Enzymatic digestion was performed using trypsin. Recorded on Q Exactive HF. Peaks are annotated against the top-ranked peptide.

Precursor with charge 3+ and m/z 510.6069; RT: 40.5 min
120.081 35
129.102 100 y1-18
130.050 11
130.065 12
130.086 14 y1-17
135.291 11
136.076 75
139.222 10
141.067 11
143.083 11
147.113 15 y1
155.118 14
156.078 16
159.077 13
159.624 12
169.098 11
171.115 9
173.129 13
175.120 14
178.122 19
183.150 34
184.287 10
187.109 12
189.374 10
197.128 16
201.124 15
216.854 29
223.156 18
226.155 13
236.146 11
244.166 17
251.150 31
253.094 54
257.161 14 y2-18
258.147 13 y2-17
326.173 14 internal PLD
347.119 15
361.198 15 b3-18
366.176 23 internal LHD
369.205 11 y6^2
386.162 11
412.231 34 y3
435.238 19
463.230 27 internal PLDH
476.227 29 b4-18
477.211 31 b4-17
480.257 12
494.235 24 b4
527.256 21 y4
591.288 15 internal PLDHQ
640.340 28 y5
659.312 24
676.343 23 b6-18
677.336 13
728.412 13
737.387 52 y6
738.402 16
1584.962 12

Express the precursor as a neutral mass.
1528.799 Da; that is (m/z − 1.00728) times 3.

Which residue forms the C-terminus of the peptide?
Residue: lysine (K).

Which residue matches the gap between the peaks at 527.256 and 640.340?
Gap: 113.084 | Match: leucine or isoleucine (L/I) | Residue mass: 113.084

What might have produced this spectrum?
QLHDISVPLDHQK (very high)

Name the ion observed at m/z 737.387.
You are looking at y6 at m/z 737.387, which corresponds to the last 6 residues (PLDHQK), charge 1+.

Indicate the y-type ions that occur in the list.
y1, y3, y4, y5 and y6.

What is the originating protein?
Iron transport multicopper oxidase FET3 (ALT_3334, A0AAN4PGQ3, Aspergillus lentulus), residues 480 to 492 (shared; other genes: 2).

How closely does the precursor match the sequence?
Calculation gives m/z 510.6072, hence an error of -0.6 ppm.